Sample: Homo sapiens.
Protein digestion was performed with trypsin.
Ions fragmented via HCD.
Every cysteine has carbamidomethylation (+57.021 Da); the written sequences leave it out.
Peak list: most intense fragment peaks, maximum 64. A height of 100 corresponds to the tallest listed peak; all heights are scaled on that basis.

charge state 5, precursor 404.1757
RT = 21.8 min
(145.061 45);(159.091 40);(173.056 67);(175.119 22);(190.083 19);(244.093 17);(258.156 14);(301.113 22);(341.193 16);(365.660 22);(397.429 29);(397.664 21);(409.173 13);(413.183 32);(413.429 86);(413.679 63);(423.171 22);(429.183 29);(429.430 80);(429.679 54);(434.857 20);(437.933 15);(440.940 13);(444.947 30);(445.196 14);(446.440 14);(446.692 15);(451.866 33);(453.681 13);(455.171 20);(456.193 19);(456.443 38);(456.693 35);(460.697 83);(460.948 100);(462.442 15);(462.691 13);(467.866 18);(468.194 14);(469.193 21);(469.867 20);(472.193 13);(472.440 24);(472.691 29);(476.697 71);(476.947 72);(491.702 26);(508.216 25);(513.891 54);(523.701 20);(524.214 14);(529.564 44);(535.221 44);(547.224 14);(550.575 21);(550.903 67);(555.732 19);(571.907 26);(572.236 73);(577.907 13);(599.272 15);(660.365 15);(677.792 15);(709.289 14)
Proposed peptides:
- IGDQWDKQHDMGHM(ox)M(ox)R: possible, 45%
- IGDQWDKQHDM(ox)GHM(ox)MR: unlikely, 25%
- IGDQWDKQHDM(ox)GHMM(ox)R: unlikely, 20%
The doubt is over which residue is modified.
Ions assigned, assuming the first:
imm W	159.091
y1	175.119
y2-CH4SO	258.156
y6-CH4SO^2	365.660
y6^2	397.664
y7-CH4SO^2	423.171
y10^3	434.857
y7^2	455.171
y3	469.193
y8-CH4SO^2	491.702
y8^2	523.701
y12^3	535.221
y13^3	577.907
y5-CH4SO	599.272
b11^2	677.792
y11^2	709.289